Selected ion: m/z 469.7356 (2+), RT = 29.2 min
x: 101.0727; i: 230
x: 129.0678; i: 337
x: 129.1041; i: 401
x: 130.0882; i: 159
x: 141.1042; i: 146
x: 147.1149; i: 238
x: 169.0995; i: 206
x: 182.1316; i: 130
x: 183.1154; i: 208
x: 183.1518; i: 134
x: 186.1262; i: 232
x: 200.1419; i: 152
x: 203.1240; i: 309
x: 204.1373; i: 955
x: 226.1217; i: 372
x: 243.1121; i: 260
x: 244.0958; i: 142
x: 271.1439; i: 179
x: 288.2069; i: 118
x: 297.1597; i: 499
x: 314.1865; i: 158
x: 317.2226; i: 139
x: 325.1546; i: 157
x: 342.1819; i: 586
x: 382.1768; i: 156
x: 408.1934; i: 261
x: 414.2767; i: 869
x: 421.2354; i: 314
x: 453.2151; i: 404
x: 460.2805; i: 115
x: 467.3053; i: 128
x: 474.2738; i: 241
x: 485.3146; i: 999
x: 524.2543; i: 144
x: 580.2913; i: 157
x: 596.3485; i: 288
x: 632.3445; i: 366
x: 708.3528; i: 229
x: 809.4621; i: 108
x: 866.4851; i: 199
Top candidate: MVQSGNFR
Assignment confidence: good
Modifications: none | Elemental formula: C39H63N13O12S | Theoretical neutral mass: 937.4440 Da | Intensity explained: 6% | Bond coverage: 2 of 7 | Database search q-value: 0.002 | From protein: Beta-ketoacyl-[acyl-carrier-protein] synthase III (fabH, A0AAW8RF71) | Protein positions: 124-131 | Protein's organism: Carnobacterium divergens | Measured neutral mass: 937.457 Da | Order taken from the database: M1-V2, S4-R8
Assignments: 203.12 is a2 | 580.29 is y5 | 708.35 is y6

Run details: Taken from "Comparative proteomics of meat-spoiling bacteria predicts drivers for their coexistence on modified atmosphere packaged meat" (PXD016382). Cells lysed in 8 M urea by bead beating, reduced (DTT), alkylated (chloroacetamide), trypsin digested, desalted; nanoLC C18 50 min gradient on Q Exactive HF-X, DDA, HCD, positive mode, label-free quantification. Conditions of this sample: material: bacterial cells; medium: meat simulation medium; time: exponential growth phase. The proteins had been digested by trypsin. Acquired on Q Exactive HF-X with HCD.